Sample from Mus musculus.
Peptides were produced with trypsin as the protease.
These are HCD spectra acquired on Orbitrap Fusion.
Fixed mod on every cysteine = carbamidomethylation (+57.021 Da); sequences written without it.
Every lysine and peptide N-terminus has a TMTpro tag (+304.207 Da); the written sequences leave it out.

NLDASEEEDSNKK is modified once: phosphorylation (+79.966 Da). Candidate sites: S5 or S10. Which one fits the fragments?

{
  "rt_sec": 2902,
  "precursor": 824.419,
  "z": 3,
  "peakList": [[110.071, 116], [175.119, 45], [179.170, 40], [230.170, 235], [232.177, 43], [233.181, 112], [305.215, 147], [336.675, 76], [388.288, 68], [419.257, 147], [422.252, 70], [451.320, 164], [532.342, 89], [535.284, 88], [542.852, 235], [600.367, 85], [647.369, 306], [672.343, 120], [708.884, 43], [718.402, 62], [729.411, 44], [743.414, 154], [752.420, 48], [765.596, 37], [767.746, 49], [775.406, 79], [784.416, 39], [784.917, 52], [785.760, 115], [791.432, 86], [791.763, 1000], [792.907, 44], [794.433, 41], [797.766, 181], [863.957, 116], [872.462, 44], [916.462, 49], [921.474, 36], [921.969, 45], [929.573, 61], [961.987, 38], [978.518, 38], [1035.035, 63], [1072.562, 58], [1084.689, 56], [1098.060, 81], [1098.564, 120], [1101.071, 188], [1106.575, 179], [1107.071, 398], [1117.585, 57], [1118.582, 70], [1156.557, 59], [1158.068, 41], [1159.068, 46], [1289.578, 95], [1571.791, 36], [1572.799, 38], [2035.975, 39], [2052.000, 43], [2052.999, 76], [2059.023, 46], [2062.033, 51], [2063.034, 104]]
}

S5 carries the modification: NLDAS[Phospho]EEEDSNKK. The evidence from y4++ at 542.852, y5++ at 600.367 and y4 at 1084.689 fits S5 and not S10.

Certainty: 99%
Ion assignments: 451.320 y1 +K, 1084.689 y4 +SNK, 542.852 y4++, 600.367 y5++ +D, 729.411 y7++ +EE, 2052.999 y12, 419.257 b1 +N, 532.342 b2 +L, 647.369 b3 +D, 718.402 b4 +A, 784.917 y8-H2O++, 863.957 y10-H3PO4++, 921.474 y11-H3PO4++, 2035.975 y12-NH3, 916.462 b6-H3PO4, 1289.578 b9-H3PO4, 961.987 b12-H3PO4++, 791.763 precursor-H3PO4+++, 305.215 cleaved tag, 921.969 y11-H3PO4++ isotope